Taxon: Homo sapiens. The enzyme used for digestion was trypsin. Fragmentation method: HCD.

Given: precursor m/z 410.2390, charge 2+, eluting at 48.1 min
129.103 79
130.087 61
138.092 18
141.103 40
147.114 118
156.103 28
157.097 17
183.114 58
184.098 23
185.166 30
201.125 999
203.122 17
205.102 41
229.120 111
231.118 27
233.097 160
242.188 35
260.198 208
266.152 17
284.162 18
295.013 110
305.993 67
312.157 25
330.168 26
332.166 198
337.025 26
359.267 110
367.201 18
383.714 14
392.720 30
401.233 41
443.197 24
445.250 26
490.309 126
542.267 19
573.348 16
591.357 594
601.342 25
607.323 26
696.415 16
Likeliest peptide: DLTMVLK
Confidence in the match: 99%
Modifications: none
Theoretical neutral mass: 818.4572 Da
Precursor mass error: +7.6 ppm
From protein: Dual specificity tyrosine-phosphorylation-regulated kinase 4 (DYRK4, Q9NR20)
Protein positions: 361-367
Organism: Homo sapiens
Residues the ladder does not order: D1-L2
Labelled peaks:
129.103 79 y1-H2O+
130.087 61 y1-NH3+
138.092 18 ?
141.103 40 ?
147.114 118 y1+
156.103 28 ?
157.097 17 ?
183.114 58 ?
184.098 23 ?
185.166 30 ?
201.125 999 a2+
203.122 17 int(MV-CO)
205.102 41 int(TM-CO)
229.120 111 b2+
231.118 27 int(MV)
233.097 160 int(TM)
242.188 35 y2-H2O+
260.198 208 y2+
266.152 17 ?
284.162 18 ?
295.013 110 ?
305.993 67 ?
312.157 25 b3-H2O+
330.168 26 b3+
332.166 198 int(TMV)
337.025 26 ?
359.267 110 y3+
367.201 18 ?
383.714 14 ?
392.720 30 ?
401.233 41 precursor-H2O++
443.197 24 b4-H2O+
445.250 26 int(LTMV)
490.309 126 y4+
542.267 19 b5-H2O+
573.348 16 y5-H2O+
591.357 594 y5+
601.342 25 ?
607.323 26 ?
696.415 16 ?